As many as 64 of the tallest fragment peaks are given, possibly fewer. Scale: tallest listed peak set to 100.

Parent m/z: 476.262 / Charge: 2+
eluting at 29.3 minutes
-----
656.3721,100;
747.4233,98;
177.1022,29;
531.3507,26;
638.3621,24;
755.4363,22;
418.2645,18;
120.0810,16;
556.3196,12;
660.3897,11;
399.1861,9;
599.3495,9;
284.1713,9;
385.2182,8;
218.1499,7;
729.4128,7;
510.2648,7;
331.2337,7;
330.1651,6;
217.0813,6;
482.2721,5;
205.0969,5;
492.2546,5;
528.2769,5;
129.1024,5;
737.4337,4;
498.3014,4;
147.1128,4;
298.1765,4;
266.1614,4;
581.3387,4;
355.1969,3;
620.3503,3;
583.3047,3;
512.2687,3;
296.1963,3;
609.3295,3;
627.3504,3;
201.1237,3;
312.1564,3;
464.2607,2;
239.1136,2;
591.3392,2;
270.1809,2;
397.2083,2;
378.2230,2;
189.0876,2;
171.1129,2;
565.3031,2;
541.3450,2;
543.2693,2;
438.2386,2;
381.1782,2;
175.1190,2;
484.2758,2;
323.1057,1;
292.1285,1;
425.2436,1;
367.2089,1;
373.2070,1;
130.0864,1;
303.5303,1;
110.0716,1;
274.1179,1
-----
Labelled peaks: y(1)+ +K 147.1128 | y(2)+ +A 218.1499 | y(3)+ +L 331.2337 | y(4)+ +S 418.2645 | y(5)+ +L 531.3507 | y(6)+ +E 660.3897 | y(7)+ +S 747.4233 | b(2)+ +GF 205.0969 | b(3)+ +S 292.1285 | y(1)-H2O+ 129.1024 | y(1)-NH3+ 130.0864 | y(2)-NH3+ 201.1237 | y(7)-H2O+ 729.4128 | b(3)-H2O+ 274.1179 | a(2)+ 177.1022 | int. SE-CO 189.0876 | int. SE 217.0813 | int. SEL-H2O 312.1564 | int. SEL 330.1651 | imm. F 120.0810
Putative peptide: GFSELSLAK
Confidence: secure, 99%
Modifications: none
Elemental formula: C43H70N10O14
Monoisotopic mass: 950.5073 Da
Matched intensity: 46%
Bonds covered: 7 of 8
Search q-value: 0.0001
From protein: Uncharacterized protein (CHLRE_07g338050v5, A8JCE9)
Observed mass: 950.509 Da
Order not shown by the fragments: G1-F2

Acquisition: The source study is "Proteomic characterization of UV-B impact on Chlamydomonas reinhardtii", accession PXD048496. The sample under study is from Chlamydomonas reinhardtii. Experimental condition: material: cells, membrane-enriched pellet; treatment: control (UV-B blocked); time: 16 h; medium: High Salt Medium. The protease used was trypsin. The peptides were measured on Q Exactive HF.